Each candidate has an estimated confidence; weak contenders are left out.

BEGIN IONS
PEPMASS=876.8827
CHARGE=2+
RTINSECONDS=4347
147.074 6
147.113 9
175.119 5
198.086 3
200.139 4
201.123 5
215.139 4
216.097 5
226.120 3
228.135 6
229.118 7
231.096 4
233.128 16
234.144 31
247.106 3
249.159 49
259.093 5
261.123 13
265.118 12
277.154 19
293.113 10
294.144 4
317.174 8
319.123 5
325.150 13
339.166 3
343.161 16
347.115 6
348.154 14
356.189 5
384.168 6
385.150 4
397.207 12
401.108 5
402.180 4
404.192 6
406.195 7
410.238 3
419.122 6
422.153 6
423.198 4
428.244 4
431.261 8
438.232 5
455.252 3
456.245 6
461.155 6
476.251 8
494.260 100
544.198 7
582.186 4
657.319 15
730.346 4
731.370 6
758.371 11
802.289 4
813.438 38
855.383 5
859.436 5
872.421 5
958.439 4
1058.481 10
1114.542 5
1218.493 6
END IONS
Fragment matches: y1 (147.113); y2 (234.144); y3 (397.207); y4 (494.260); y5 (657.319); y6 (758.371); y7 (872.421); y8 (1058.481); b2 (277.154); b3 (406.195); y4-18 (476.251); y7-17 (855.383); a2 (249.159); int(NT-18) (198.086); int(NT) (216.097); int(EE-28) (231.096); int(YP-28) (233.128); int(TY-18) (247.106); int(EE) (259.093); int(YP) (261.123); int(TY) (265.118); int(YE) (293.113); int(C(cam)W-28) (319.123); int(C(cam)W) (347.115); int(PYS) (348.154); int(EEC(cam)) (419.122); int(YEE) (422.153); int(YEEC(cam)) (582.186)
Peptide: IYEEC(cam)WNTYPYSK
Match probability: 99%
PTMs: carbamidomethylation on C5 | Precursor error: +0.4 ppm | Intensity explained: 63% | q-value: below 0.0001 | Protein: Phosphatidylinositol transfer protein N-terminal domain-containing protein (g.16033, A0A1B6ER29) | Observed mass: 1751.751 Da | Order not shown by the fragments: I1-Y2, E4-C5

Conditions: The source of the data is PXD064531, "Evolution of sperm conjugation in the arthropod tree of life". Experimental condition: organism: Cuerna striata; material: spermatostyles (pooled from several males); extract: SDS-PAGE gel slice, in-gel tryptic digest; fraction: gel slice 4. Proteolytic enzyme: trypsin. Acquisition instrument: Orbitrap Fusion Lumos.